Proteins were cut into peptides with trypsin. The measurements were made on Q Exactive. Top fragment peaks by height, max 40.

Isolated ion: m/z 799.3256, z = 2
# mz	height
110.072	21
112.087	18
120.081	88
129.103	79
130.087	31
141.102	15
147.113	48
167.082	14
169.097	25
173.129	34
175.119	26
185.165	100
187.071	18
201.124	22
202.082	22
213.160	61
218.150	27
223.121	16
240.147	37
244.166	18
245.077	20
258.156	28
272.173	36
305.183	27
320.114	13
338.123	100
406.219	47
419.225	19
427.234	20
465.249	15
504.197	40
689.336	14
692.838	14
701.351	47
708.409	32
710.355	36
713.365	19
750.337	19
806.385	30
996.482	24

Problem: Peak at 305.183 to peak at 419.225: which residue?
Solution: The spacing comes out at 114.042. That corresponds to asparagine (N), residue mass 114.043.

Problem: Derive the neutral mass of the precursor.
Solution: A neutral mass of 1596.637 Da follows from (m/z − 1.00728) × 2.

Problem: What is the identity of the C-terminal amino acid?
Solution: It is lysine (K).

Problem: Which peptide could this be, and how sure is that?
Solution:
1) RT[+79.9663]PS[+79.9663]PADFFNSAK - 0.99

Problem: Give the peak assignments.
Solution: 112.087 [immonium R-NH3] | 120.081 [immonium F] | 129.103 [y1-H2O] | 130.087 [y1-NH3] | 147.113 [y1] | 201.124 [y2-NH3] | 218.150 [y2] | 240.147 [b2-H3PO4] | 305.183 [y3] | 320.114 [b2-H2O] | 338.123 [b2] | 419.225 [y4] | 504.197 [b4-H3PO4] | 713.365 [y6] | 750.337 [parent-H3PO4++] | 996.482 [y9]

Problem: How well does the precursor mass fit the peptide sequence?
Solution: The calculated value is m/z 799.3260, and the resulting error is -0.5 ppm.

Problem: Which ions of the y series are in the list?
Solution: y1, y2, y3, y4, y6 and y9.